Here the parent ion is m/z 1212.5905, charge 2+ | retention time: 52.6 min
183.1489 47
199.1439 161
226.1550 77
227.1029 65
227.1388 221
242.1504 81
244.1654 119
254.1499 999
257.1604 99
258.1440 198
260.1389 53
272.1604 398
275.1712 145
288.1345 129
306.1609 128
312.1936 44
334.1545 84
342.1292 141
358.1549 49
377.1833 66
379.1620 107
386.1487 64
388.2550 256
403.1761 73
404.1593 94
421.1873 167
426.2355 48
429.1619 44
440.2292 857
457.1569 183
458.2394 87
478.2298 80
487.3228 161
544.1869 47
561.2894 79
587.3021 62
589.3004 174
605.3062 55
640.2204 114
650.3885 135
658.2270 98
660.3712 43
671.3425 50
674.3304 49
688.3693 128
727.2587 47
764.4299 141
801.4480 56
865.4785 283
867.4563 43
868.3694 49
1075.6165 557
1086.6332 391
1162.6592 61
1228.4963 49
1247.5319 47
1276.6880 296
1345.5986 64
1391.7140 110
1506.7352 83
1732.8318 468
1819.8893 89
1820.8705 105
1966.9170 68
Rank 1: (+57.02)-LTWFSPEDDGGSPITNYVIQK, likely
Annotation: 254.1499: b2-H2O; 440.2292: b3-H2O; 1075.6165: y9; 1732.8318: y16; 272.1604: b2; 1276.6880: y12; 865.4785: y7; 388.2550: y3; 258.1440: y2-NH3; 457.1569: int PEDD; 589.3004: int PITNY; 421.1873: int WFS; 487.3228: y4; 275.1712: y2; 764.4299: y6; 342.1292: int PED; 650.3885: y5; 288.1345: int TW; 306.1609: int WF-CO; 688.3693: int PITNYV; 244.1654: a2; 1391.7140: y13; 379.1620: int TNY; 257.1604: y2-H2O; 458.2394: b3; 334.1545: int WF; 1506.7352: y14; 242.1504: int IQ; 478.2298: int TNYV; 403.1761: int WFS-H2O; 377.1833: int NYV; 227.1029: int PE; 587.3021: b4-H2O; 605.3062: b4; 260.1389: int TW-CO; 674.3304: b5-H2O; 426.2355: int PITN; 429.1619: int SPED; 312.1936: int PIT

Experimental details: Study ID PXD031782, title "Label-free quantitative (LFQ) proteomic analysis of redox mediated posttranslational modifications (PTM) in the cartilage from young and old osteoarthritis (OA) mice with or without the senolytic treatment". Organism(s): Mus musculus. Cartilage digested with hyaluronidase and collagenase, sequential 1 M NaCl then guanidine HCl extraction, SDS-PAGE and trypsin digestion; label-free LC-MS/MS on Q Exactive HF with open search for oxidative PTMs. Recorded for this sample: strain: C57BL/6; material: knee joint cartilage; health: osteoarthritis (anterior cruciate ligament transection). Digestion of the proteins employed trypsin. The data come from Q Exactive HF.